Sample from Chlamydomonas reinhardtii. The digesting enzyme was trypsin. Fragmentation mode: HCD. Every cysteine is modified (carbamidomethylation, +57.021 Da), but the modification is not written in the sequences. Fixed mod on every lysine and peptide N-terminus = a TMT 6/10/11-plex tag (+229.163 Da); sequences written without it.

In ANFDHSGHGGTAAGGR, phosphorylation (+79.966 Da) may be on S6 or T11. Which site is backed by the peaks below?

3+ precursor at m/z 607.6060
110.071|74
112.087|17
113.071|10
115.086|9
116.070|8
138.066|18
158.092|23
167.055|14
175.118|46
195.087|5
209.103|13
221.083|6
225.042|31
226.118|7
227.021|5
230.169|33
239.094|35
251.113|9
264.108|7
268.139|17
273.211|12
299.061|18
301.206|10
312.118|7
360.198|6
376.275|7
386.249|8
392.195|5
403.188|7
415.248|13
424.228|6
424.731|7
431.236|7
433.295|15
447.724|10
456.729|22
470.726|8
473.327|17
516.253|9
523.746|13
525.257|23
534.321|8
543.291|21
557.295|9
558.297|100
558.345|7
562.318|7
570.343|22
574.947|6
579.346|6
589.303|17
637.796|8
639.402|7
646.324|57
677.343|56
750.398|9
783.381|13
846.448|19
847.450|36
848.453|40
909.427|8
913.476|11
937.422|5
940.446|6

ANFDHS(+79.97)GHGGTAAGGR, modified at S6. Looking at y7 at 589.303, y8 at 646.324 and y9 at 783.381, the match is with S6, not with T11.

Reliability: confident, 99%
Ion assignments:
110.071 → H immonium
112.087 → R-NH3 immonium
158.092 → y1-NH3
175.118 → y1
230.169 → intact tag
273.211 → a1
301.206 → b1
360.198 → y4
392.195 → y9++
415.248 → b2
431.236 → y5
470.726 → b7-H3PO4++
523.746 → y12-H3PO4++
534.321 → a3
562.318 → b3
574.947 → prec-H3PO4+++
589.303 → y7
646.324 → y8
677.343 → b4
783.381 → y9
909.427 → y11-H3PO4
940.446 → b7-H3PO4